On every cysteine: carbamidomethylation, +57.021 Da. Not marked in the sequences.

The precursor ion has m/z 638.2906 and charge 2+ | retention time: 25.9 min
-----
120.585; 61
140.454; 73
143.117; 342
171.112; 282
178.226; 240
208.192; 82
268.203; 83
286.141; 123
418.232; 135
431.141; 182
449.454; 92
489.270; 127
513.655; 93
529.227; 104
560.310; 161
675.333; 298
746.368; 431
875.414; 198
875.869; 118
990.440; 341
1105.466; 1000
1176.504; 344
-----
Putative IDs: {"VADDEADAAAEAK": "near certain, 99%"}
PTMs: none; Theoretical neutral mass: 1274.5626 Da; Precursor error: +3.1 ppm; Matched intensity: 81%; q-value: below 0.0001; Precursor neutral mass: 1274.567 Da; Order taken from the database: A10-K13
Labelled peaks:
143.117 a2
171.112 b2
286.141 b3
418.232 y4
431.141 int. ADDE
489.270 y5
560.310 y6
675.333 y7
746.368 y8
875.414 y9
990.440 y10
1105.466 y11
1176.504 y12

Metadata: Digest: trypsin. The instrument was Orbitrap Fusion Lumos, and the fragmentation method was HCD.